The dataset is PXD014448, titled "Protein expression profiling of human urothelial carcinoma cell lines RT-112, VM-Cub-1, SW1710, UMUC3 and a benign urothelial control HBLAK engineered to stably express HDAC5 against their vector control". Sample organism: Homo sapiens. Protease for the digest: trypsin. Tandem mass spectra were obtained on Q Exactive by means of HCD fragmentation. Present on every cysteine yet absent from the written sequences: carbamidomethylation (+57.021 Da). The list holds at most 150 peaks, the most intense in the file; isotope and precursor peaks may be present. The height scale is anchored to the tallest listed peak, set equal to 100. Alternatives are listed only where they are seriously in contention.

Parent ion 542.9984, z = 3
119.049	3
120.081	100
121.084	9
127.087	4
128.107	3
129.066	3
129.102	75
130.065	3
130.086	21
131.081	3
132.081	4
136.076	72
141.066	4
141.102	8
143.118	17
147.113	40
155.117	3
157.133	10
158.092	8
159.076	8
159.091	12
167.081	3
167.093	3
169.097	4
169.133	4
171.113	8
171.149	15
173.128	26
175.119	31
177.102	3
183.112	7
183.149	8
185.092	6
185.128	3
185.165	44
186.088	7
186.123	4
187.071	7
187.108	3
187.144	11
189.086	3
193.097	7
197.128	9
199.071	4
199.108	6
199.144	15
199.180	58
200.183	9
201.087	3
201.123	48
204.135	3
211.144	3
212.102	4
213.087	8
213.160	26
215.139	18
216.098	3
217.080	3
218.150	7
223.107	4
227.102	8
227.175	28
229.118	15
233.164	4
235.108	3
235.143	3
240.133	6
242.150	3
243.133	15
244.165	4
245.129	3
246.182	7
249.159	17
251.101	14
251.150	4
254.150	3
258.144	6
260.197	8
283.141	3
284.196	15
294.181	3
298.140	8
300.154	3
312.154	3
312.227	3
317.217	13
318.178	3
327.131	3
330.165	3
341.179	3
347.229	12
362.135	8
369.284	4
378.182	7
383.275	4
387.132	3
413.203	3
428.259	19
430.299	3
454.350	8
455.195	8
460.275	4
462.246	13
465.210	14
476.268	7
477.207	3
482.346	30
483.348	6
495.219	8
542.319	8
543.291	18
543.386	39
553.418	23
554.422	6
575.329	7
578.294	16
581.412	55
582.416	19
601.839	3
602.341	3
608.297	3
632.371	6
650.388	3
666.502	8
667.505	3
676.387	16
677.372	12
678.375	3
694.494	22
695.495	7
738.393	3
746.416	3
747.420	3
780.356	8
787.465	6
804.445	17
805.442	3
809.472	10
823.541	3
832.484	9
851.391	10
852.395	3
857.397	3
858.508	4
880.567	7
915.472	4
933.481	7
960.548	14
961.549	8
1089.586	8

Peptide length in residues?
15 residues in total.

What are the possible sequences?
#1 RLIVVLEGASLETVK | firm, 99%

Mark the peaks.
127.087 = b2-NH3++, 129.102 = y1-H2O, 130.086 = y1-NH3, 147.113 = y1, 233.164 = b4-NH3++, 246.182 = y2, 347.229 = y3, 383.275 = b3, 454.350 = a4, 476.268 = y4, 482.346 = b4, 483.348 = b4 iso1, 553.418 = a5, 554.422 = a5 iso1, 581.412 = b5, 582.416 = b5 iso1, 632.371 = b12-NH3++, 666.502 = a6, 667.505 = a6 iso1, 676.387 = y6, 694.494 = b6, 695.495 = b6 iso1, 747.420 = y7, 804.445 = y8, 805.442 = y8 iso1, 823.541 = b7, 880.567 = b8, 915.472 = y9-H2O, 933.481 = y9